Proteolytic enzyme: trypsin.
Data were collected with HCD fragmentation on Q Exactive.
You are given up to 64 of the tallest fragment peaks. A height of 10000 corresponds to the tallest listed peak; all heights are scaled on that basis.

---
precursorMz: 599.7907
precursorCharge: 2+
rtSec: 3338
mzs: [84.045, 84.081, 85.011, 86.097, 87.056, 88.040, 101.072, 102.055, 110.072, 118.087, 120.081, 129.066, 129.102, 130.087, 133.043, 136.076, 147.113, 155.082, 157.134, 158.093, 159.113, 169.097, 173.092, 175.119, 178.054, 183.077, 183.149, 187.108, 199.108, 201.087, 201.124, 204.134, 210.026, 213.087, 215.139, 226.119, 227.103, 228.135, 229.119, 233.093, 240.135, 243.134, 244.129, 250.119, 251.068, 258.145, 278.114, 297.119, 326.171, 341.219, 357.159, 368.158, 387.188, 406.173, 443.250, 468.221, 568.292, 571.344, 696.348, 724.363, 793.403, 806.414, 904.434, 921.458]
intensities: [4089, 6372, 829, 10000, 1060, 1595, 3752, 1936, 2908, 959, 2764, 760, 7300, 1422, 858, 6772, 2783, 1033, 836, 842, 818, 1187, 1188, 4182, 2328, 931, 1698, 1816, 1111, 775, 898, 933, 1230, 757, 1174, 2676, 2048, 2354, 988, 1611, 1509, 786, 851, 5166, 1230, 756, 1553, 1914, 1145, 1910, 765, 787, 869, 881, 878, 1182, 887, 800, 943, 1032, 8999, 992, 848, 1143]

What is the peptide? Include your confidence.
{"NYQPQMYVR": "very strong"}

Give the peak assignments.
- 84.045: imm. Q-NH3
- 87.056: a1
- 101.072: imm. Q
- 136.076: imm. Y
- 158.093: y1-NH3
- 175.119: y1
- 250.119: a2
- 278.114: b2
- 357.159: int PQM
- 406.173: b3
- 568.292: y4
- 696.348: y5
- 793.403: y6
- 904.434: y7-NH3
- 921.458: y7

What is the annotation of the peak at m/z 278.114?
What appears at m/z 278.114 is b2, namely the first 2 residues (NY), charge 1+.

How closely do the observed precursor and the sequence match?
The deviation from the calculated m/z of 599.7873 is +5.6 ppm.

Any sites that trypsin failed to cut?
Missed cleavages: none.

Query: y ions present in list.
y1, y4, y5, y6 and y7.